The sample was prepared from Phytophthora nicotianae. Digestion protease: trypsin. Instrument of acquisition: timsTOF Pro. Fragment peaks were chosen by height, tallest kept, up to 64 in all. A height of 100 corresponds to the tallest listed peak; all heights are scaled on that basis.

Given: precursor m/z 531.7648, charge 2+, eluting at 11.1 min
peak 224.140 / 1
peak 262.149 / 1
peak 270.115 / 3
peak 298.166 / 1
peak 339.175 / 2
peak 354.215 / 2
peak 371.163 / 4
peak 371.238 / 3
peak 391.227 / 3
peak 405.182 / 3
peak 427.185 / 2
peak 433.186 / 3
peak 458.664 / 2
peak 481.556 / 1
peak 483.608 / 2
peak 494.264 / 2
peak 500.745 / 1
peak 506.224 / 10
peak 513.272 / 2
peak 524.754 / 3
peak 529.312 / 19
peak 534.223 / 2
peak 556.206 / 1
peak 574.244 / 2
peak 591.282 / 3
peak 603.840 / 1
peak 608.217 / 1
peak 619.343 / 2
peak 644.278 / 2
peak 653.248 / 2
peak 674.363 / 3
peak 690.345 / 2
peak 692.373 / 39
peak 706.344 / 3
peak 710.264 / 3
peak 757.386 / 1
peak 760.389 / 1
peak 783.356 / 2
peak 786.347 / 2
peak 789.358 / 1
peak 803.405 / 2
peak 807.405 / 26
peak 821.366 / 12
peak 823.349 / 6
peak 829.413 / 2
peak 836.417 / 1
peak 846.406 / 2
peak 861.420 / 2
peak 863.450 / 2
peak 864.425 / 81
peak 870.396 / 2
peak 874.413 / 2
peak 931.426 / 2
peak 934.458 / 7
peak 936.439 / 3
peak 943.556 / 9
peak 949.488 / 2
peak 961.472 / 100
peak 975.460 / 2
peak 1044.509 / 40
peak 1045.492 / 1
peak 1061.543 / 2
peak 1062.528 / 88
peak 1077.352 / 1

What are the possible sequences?
1. TPGDYGTPVR	99%

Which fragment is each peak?
* 371.24 = y_3
* 529.31 = y_5
* 692.37 = y_6
* 807.41 = y_7
* 864.43 = y_8
* 961.47 = y_9
* 371.16 = b_4
* 534.22 = b_5
* 354.22 = y_3-NH3
* 674.36 = y_6-H2O
* 846.41 = y_8-H2O
* 870.40 = b_9-H2O
* 506.22 = a_5
* 1062.53 = p

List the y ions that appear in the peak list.
y3, y5, y6, y7, y8 and y9.

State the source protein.
Uncharacterized protein (L914_12042, W2GHA1), residues 135 to 144; it is shared, with other genes numbering 1.

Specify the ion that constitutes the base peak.
The peak at m/z 961.472 is y_9: the last 9 residues (PGDYGTPVR), charge 1+.

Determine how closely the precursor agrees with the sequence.
The mass error is +0.8 ppm, as the calculated m/z is 531.7644.